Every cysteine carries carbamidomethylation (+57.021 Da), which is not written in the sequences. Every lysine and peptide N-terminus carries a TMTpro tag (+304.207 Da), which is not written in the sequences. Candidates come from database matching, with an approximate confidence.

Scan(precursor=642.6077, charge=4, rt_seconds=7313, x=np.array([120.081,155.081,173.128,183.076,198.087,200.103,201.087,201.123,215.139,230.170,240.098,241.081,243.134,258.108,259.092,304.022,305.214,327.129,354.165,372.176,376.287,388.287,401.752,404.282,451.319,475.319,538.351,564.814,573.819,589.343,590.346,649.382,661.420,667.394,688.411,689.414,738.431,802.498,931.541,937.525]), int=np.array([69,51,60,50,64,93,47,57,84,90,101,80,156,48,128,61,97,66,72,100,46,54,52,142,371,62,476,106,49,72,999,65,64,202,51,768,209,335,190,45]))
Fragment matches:
mz,ion
451.319,y1
538.351,y2
667.394,y3
738.431,y4
937.525,y6
404.282,b1
475.319,b2
590.346,b3
689.414,b4
802.498,b5
931.541,b6
649.382,y3-H2O
376.287,a1
661.420,a4
173.128,int SL-CO
183.076,int AE-H2O
200.103,int AQ
201.087,int AE
201.123,int SL
215.139,int LE-CO
240.098,int EQ-H2O
241.081,int EE-H2O
243.134,int LE
258.108,int EQ
259.092,int EE
354.165,int LEE-H2O
372.176,int LEE
305.214,whole tag
Top candidate: VADVLEQSLEELAQAESK
Confidence: 99%
Next best: n/a
Mods: only the fixed ones | Monoisotopic mass: 2566.3987 Da | Mass error: +1.2 ppm | Explained intensity: 87% | Bond coverage: 11 of 17

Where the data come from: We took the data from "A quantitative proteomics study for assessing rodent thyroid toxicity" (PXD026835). Sample species: Rattus norvegicus. The peptides come from proteins digested with trypsin. Recorded with HCD fragmentation (instrument: Q Exactive HF).